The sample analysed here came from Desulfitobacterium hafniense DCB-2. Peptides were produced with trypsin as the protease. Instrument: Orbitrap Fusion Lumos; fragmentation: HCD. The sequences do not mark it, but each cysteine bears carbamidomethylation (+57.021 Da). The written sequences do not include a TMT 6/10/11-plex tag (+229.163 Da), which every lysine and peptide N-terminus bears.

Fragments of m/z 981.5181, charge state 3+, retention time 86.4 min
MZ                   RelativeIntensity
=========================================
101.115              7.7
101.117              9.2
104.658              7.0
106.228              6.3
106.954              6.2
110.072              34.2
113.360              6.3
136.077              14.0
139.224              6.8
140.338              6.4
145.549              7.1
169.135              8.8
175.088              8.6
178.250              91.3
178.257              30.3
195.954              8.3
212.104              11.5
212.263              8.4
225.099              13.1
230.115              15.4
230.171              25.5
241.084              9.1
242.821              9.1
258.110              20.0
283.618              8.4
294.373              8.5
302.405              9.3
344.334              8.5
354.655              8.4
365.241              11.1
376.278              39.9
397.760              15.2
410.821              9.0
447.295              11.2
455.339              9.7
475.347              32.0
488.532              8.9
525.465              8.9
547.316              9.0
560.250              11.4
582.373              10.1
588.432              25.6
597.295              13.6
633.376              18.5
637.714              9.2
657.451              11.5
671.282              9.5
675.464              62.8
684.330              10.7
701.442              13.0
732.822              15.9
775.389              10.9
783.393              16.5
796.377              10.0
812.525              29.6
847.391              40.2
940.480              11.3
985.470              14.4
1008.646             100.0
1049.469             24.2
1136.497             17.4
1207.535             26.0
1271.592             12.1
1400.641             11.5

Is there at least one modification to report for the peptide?
Modified: yes (oxidation on M3 and oxidation on W6).

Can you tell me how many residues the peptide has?
Its length is 23 residues.

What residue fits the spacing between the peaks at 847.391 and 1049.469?
The distance between the peaks is 202.078, which fits the residue mass of tryptophan (W) with oxidation, 202.074.

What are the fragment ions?
110.072 immonium H | 136.077 immonium Y | 212.104 int ATG-H2O | 225.099 int HS | 230.115 int ATG | 230.171 cleaved tag | 258.110 int QE | 365.241 a1+ | 376.278 y1+ | 397.760 y5-H2O++ | 447.295 y6-H2O++ | 475.347 y2+ | 588.432 y3+ | 597.295 b3+ | 633.376 int PVHSLV | 657.451 y4-H2O+ | 675.464 y4+ | 684.330 b4+ | 783.393 b5-CH4SO+ | 812.525 y5+ | 847.391 b5+ | 985.470 b6-CH4SO+ | 1008.646 y7+ | 1049.469 b6+ | 1136.497 b7+ | 1207.535 b8+ | 1271.592 b9-CH4SO+ | 1400.641 b10-CH4SO+

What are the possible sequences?
1) YGM(+15.99)SYW(+15.99)SAQEAATGAVPVHSLVK [0.90]

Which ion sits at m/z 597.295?
The peak at m/z 597.295 is the ion b3+, which here means the first 3 residues (YGM), charge 1+.